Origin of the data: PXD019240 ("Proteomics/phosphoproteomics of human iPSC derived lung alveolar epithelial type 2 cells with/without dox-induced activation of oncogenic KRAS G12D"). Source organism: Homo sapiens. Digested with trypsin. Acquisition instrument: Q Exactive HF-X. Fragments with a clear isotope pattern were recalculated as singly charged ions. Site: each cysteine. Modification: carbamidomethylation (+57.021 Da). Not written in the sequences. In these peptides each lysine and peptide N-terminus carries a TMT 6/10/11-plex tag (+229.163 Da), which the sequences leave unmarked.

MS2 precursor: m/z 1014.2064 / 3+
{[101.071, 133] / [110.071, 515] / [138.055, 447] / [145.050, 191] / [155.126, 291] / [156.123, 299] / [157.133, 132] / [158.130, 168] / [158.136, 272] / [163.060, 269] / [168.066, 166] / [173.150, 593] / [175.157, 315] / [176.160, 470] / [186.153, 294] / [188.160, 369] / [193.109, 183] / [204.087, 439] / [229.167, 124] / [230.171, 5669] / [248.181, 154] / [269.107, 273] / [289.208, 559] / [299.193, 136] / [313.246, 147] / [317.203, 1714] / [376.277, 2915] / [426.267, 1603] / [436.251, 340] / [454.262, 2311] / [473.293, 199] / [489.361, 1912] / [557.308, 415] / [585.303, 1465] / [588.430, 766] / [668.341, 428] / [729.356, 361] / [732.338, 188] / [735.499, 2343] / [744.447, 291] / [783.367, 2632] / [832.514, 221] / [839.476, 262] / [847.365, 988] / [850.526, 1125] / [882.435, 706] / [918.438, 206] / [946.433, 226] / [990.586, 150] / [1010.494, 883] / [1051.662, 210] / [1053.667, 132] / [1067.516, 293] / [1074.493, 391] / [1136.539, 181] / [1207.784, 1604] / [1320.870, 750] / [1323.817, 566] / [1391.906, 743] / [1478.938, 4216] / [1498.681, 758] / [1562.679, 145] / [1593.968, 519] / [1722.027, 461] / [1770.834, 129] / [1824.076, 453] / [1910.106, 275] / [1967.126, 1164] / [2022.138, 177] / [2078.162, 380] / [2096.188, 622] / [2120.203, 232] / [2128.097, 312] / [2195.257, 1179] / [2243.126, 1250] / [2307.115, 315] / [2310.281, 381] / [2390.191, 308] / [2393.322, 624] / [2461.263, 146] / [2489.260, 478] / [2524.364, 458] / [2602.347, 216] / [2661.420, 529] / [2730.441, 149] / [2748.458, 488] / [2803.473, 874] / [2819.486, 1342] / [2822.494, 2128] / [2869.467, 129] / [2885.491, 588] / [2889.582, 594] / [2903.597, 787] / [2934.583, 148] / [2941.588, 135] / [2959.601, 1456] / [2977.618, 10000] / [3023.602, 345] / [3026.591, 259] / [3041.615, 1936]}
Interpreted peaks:
101.071	immonium Q
110.071	immonium H
230.171	cleaved tag
289.208	a1
317.203	b1
376.277	y1
426.267	a2
436.251	b2-H2O
454.262	b2
489.361	y2
557.308	a3
585.303	b3
588.430	y3
668.341	b4-CH4SO
732.338	b4
735.499	y4
783.367	b5-CH4SO
832.514	y5-H2O
847.365	b5
850.526	y5
882.435	b6-CH4SO
918.438	a6
946.433	b6
1010.494	b7-CH4SO
1067.516	b8-CH4SO
1074.493	b7
1207.784	y6
1320.870	y7
1391.906	y8
1478.938	y9
1498.681	b12-CH4SO
1562.679	b12
1593.968	y10
1722.027	y11
1910.106	y13
1967.126	y14
2078.162	y15-NH3
Top hit: SHMM[Oxidation]DVQGSTQDSAIKDFVLK
Confidence: 0.98
Mods: oxidation on M4
Precursor error: -0.1 ppm
Bond coverage: 19 of 20
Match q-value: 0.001
Protein: Protein disulfide-isomerase A4 (PDIA4, P13667)
Protein positions: 371-391
Species: Homo sapiens
Order taken from the database: S9-T10